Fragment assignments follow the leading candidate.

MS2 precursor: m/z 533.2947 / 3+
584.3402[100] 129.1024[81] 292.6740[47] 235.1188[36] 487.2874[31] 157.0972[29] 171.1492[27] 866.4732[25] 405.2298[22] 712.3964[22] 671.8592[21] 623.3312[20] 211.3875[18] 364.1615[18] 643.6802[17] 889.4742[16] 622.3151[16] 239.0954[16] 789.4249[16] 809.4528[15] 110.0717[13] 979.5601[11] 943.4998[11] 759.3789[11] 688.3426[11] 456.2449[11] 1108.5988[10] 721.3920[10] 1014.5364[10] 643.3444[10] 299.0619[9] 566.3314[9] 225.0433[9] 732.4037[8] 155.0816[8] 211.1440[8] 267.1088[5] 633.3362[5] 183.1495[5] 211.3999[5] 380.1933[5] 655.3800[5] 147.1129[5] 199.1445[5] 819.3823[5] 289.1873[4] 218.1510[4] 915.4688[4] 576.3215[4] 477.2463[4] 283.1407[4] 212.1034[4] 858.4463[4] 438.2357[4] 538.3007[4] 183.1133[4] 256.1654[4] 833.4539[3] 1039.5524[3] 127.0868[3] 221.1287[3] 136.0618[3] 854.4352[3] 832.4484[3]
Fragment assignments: 584.3402 (y(6)+), 129.1024 (a(2)+), 292.6740 (y(6)++), 235.1188 (int. PH), 487.2874 (y(5)+), 157.0972 (b(2)+), 171.1492 (int. VV-CO), 866.4732 (y(10)+), 405.2298 (y(9)++), 712.3964 (y(8)+), 671.8592 (y(14)++), 623.3312 (y(13)++), 364.1615 (int. PHE), 789.4249 (b(8)+), 809.4528 (y(9)+), 110.0717 (imm(H)), 979.5601 (y(11)+), 943.4998 (b(10)+), 1108.5988 (y(12)+), 721.3920 (y(15)++), 1014.5364 (b(11)+), 566.3314 (y(6)-H2O+), 732.4037 (b(7)+), 155.0816 (int. GP), 267.1088 (int. HE), 380.1933 (int. HEI), 655.3800 (y(7)+), 147.1129 (y(1)+), 199.1445 (int. VV), 289.1873 (y(3)+), 218.1510 (y(2)+), 477.2463 (int. PHEI), 283.1407 (int. GPGA), 212.1034 (int. GPG), 438.2357 (int. PPTAA), 256.1654 (b(3)+), 127.0868 (int. GP-CO)
Peptide: GVVPHEIGPGAPPTAAK 0.99
Formula: C72H116N20O21; Theoretical neutral mass: 1596.8624 Da; Precursor mass error: -0.1 ppm; Backbone bonds with an ion: 14 of 16; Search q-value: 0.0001; Organism: Synechocystis sp.; Neutral mass: 1596.862 Da; Stretches of unproven order: G1-V2, P13-T14

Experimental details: Organism of origin: Synechocystis sp. PCC 6803 substr. GT-I. Sample details: strain: PCC 6803 substrain GT-I; material: cells; medium: BG-11; setting: turbidostat photobioreactor, artificial day-night light regime, 7% CO2. The digest was prepared with trypsin. Which instrument and fragmentation? Q Exactive HF and HCD.